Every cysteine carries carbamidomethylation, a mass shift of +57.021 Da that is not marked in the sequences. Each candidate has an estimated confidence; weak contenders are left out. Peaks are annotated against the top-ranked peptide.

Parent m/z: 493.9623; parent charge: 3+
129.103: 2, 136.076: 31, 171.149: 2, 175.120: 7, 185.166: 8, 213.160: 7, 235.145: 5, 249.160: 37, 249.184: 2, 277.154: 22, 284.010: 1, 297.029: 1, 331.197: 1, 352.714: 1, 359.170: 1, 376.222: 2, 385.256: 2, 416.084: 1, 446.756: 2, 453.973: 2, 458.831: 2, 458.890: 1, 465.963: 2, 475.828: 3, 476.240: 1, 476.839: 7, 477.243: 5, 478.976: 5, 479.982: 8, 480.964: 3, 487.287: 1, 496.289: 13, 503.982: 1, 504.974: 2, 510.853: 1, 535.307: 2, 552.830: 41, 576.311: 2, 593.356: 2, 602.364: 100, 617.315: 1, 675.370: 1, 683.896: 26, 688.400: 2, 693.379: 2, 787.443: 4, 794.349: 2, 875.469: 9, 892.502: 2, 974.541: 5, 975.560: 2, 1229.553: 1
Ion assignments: y(1) = 175.12 | y(3) = 385.26 | y(5)(2+) = 352.71 | y(7) = 892.50 | y(7)(2+) = 446.76 | y(8)(2+) = 496.29 | y(9)(2+) = 552.83 | y(10)(2+) = 602.36 | y(11)(2+) = 683.90 | b(2) = 277.15 | b(3) = 376.22 | y(7)-17 = 875.47 | y(8)-17 = 974.54 | y(8)-18(2+) = 487.29 | y(10)-18(2+) = 593.36 | a(2) = 249.16 | internal VL-28 = 185.17 | internal VL = 213.16 | Imm-Y = 136.08
Best match: LYVLVSTYRPLR
Confidence: 99%
Molecular formula: C70H114N18O17 | Theoretical neutral mass: 1478.8609 Da | Error: +2.8 ppm | Intensity explained: 81% | Backbone bonds with an ion: 8 of 11 | Measured neutral mass: 1478.865 Da

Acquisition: organism=Homo sapiens. Digestion of the proteins employed trypsin. Note that fragmentation was by HCD.